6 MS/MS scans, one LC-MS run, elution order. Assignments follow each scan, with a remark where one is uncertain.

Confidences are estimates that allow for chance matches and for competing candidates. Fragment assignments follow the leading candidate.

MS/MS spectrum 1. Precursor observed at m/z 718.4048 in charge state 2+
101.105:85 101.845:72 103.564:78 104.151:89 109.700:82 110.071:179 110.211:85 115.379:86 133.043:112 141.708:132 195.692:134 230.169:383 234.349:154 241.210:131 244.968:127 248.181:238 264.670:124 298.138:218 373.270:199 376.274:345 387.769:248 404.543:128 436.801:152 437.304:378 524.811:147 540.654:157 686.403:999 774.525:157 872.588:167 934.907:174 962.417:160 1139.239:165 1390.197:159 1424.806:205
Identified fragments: none
Ranking: not identified
Observed mass: 1434.795 Da

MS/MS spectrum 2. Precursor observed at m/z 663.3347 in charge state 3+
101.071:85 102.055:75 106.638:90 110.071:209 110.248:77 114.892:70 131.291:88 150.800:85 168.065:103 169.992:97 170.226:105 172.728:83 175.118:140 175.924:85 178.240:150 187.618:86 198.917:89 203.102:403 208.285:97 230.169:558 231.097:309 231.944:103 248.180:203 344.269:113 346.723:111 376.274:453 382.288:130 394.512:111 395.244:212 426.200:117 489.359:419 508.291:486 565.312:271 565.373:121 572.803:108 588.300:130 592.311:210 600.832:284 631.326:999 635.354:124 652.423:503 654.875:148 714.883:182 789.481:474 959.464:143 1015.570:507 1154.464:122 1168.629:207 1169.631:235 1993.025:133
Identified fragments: none
Ranking: unidentified
Observed mass: 1986.982 Da

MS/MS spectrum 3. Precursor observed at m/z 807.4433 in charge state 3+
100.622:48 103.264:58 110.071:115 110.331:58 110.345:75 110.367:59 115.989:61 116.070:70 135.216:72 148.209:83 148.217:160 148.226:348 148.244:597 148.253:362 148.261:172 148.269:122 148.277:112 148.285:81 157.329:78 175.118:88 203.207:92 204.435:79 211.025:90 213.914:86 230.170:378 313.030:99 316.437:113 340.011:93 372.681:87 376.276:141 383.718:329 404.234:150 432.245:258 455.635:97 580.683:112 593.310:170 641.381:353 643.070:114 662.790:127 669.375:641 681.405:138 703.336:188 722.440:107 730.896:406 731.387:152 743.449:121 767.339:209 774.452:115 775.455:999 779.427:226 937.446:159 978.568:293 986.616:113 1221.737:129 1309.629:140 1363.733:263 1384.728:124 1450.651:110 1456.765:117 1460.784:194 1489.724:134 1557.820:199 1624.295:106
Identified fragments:
| m/z | ion |
|---|---|
| 175.118 | y1 +R |
| 681.405 | y6 |
| 978.568 | y9 +PVT |
| 1363.733 | y14 |
| 1460.784 | y15 +P |
| 730.896 | y15^2 |
| 1557.820 | y16 +P |
| 779.427 | y16^2 |
| 404.234 | b2 +[TMT6plex]-SS |
| 669.375 | b5 +PPA |
| 641.381 | a5 |
| 230.170 | whole tag |
| 731.387 | y15^2 isotope |
Ranking:
1) [TMT6plex]-SSPPAPPPPPGSGSPVTPQALPR (0.90)
Share of listed intensity explained: 31%; Observed mass: 2419.308 Da

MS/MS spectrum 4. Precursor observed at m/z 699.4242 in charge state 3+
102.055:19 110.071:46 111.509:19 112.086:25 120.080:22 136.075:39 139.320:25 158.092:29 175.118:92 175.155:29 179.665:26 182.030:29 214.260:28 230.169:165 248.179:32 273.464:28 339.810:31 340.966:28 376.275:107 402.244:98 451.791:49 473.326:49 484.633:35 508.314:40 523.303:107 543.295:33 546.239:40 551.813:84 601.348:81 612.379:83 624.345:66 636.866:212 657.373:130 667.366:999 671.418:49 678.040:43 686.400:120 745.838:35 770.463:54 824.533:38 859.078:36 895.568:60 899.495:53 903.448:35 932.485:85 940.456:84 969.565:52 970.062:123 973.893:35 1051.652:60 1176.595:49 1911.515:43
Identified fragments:
| m/z | ion |
|---|---|
| 175.118 | y1 +R |
| 612.379 | y5 |
| 824.533 | y7 +VI |
| 895.568 | y8 +A |
| 1051.652 | y10 +GV |
| 523.303 | b6^2 |
| 551.813 | b7^2 +G |
| 601.348 | b8^2 +V |
| 636.866 | b9^2 +A |
| 686.400 | b10^2 +V |
| 158.092 | y1-17 |
| 543.295 | b7-17^2 |
| 112.086 | immonium R-17 |
| 230.169 | whole tag |
Ranking:
1) [TMT6plex]-K[TMT6plex]GQSADGVAVIPVLQR (0.90)
Share of listed intensity explained: 30%; Observed mass: 2095.251 Da

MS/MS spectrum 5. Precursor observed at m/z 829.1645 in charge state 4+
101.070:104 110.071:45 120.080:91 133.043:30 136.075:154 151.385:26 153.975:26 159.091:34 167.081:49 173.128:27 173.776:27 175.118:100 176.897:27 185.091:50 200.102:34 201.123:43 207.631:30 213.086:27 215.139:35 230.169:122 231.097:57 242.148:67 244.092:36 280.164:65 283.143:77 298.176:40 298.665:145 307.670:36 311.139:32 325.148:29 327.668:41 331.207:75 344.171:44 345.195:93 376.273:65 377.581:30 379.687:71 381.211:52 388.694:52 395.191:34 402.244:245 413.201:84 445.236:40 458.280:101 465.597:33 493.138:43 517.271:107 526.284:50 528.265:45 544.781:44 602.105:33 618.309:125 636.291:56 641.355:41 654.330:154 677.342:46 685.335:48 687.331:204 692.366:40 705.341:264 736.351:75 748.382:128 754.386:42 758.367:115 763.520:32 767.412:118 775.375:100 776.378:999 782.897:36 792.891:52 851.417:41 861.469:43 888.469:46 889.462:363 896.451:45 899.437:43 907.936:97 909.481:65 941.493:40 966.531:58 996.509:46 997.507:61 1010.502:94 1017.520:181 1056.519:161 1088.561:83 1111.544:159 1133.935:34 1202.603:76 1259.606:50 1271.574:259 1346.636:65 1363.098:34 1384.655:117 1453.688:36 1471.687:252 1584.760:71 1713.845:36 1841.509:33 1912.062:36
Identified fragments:
| m/z | ion |
|---|---|
| 175.118 | y1 +R |
| 331.207 | y3 +GV |
| 402.244 | y4 +A |
| 517.271 | y5 +D |
| 654.330 | y6 +H |
| 327.668 | y6^2 |
| 767.412 | y7 +L |
| 896.451 | y8 +E |
| 1010.502 | y9 +N |
| 1111.544 | y10 +T |
| 1271.574 | y11 +C[Carbamidomethyl] |
| 636.291 | y11^2 |
| 1384.655 | y12 +L |
| 1471.687 | y13 +S |
| 736.351 | y13^2 |
| 1584.760 | y14 +L |
| 792.891 | y14^2 |
| 907.936 | y16^2 +TE |
| 1056.519 | y19^2 +PSL |
| 899.437 | y25^3 |
| 345.195 | b1 +[TMT6plex]-D |
| 458.280 | b2 +I |
| 618.309 | b3 +C[Carbamidomethyl] |
| 705.341 | b4 +S |
| 776.378 | b5 +A |
| 889.462 | b6 +L |
| 1017.520 | b7 +Q |
| 1088.561 | b8 +A |
| 1202.603 | b9 +N |
| 1453.688 | y13-18 |
| 687.331 | b4-18 |
| 758.367 | b5-18 |
| 677.342 | a4 |
| 748.382 | a5 |
| 861.469 | a6 |
| 167.081 | internal PS-18 |
| 173.128 | internal SL-28 |
| 185.091 | internal PS |
| 200.102 | internal QA |
| 201.123 | internal SL |
| 213.086 | internal TE-18 |
| 215.139 | internal LT |
| 231.097 | internal TE |
| 242.148 | internal LQ |
| 244.092 | internal NE |
| 280.164 | internal PSL-18 |
| 283.143 | internal ANP |
| 298.176 | internal PSL |
| 528.265 | internal PSLTE |
| 641.355 | internal PSLTEL |
| 101.070 | immonium Q |
| 110.071 | immonium H |
| 133.043 | immonium C(cam) |
| 230.169 | whole tag |
Ranking:
1) [TMT6plex]-DIC[Carbamidomethyl]SALQANPSLTELSLC[Carbamidomethyl]TNELHDAGVR (0.99)
Share of listed intensity explained: 73%; Observed mass: 3312.629 Da

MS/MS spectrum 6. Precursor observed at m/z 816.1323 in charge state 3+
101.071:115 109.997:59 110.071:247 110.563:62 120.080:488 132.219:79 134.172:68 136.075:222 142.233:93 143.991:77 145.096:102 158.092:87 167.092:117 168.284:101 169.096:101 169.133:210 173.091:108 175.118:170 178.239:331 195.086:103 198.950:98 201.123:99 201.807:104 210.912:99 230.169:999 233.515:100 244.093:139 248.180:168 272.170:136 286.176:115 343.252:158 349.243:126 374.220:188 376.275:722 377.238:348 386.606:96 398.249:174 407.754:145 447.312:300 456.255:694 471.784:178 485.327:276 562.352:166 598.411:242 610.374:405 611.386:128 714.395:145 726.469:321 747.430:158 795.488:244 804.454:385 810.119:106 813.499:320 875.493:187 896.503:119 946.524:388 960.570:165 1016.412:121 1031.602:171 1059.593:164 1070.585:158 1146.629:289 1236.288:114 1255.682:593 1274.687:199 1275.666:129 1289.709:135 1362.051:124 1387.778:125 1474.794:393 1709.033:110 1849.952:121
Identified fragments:
| m/z | ion |
|---|---|
| 376.275 | y1 +K[TMT6plex] |
| 447.312 | y2 +A |
| 610.374 | y3 +Y |
| 747.430 | y4 +H |
| 374.220 | y4^2 |
| 804.454 | y5 +G |
| 875.493 | y6 +A |
| 946.524 | y7 +A |
| 343.252 | b1 +[TMT6plex]-I |
| 485.327 | b3 +AA |
| 598.411 | b4 +L |
| 726.469 | b5 +Q |
| 813.499 | b6 +S |
| 960.570 | b7 +F |
| 1031.602 | b8 +A |
| 1146.629 | b9 +D |
| 1274.687 | b10 +Q |
| 1387.778 | b11 +L |
| 795.488 | b6-18 |
| 810.119 | prec-18^3 |
| 167.092 | internal GH-28 |
| 195.086 | internal GH |
| 244.093 | internal DQ |
| 101.071 | immonium Q |
| 110.071 | immonium H |
| 120.080 | immonium F |
| 136.075 | immonium Y |
| 230.169 | whole tag |
| 611.386 | y3 isotope |
Ranking:
1) [TMT6plex]-IAALQSFADQLIAAGHYAK[TMT6plex] (0.99)
Share of listed intensity explained: 53%; Observed mass: 2445.375 Da

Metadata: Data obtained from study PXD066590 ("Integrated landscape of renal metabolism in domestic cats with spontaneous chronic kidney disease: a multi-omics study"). Sample organism: Felis catus. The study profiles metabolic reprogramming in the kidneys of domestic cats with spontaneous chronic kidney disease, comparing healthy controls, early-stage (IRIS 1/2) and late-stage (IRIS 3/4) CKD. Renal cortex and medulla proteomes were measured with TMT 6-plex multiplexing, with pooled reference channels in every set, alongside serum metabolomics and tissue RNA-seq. The sample: material: kidney cortex. The protein sample was treated with trypsin for digestion. Data were collected on Orbitrap Fusion Lumos.